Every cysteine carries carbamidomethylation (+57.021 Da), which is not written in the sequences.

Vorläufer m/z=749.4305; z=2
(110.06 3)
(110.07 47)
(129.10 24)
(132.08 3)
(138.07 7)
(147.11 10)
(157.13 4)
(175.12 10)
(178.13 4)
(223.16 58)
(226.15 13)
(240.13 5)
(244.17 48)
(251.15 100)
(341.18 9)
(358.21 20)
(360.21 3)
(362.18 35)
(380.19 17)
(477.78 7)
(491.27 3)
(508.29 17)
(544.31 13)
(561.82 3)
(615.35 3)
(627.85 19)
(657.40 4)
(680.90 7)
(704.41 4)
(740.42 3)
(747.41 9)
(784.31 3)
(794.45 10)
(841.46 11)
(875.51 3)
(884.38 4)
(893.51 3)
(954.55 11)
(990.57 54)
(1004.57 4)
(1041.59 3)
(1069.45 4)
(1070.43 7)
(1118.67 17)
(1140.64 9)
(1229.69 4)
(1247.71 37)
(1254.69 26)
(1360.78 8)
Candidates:
1) HLEKPVHISVNPK: confident
Mass error: +0.1 ppm
Cleavages seen: 12 of 12
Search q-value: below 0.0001
Source protein: Large ribosomal subunit protein bL25 (rplY, Q1D293)
Observed mass: 1496.846 Da
Order taken from the database: none
Peak assignments: b2 at 251.15, a2 at 223.16, y9 at 990.57, y2 at 244.17, immonium H at 110.07, y11 at 1247.71, b3-18 at 362.18, b11 at 1254.69, y1-18 at 129.10, y3 at 358.21, b11(2+) at 627.85, y10 at 1118.67, b3 at 380.19, b4 at 508.29, y5 at 544.31, y2-18 at 226.15, b7 at 841.46, b8 at 954.55, y7 at 794.45, y1 at 147.11, y3-17 at 341.18, b10 at 1140.64, y12 at 1360.78, y12(2+) at 680.90, b8(2+) at 477.78, b6 at 704.41, y6 at 657.40, y11-18 at 1229.69, y8 at 893.51, b9 at 1041.59, precursor-18(2+) at 740.42, y11-18(2+) at 615.35, y8-18 at 875.51, b10-18(2+) at 561.82

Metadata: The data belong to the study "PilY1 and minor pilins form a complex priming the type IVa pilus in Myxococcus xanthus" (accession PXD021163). Sample species: Myxococcus xanthus DK 1622. Conditions of this sample: strain: DK1622 derivative. For digestion, trypsin was used. Spectra were acquired on Q Exactive.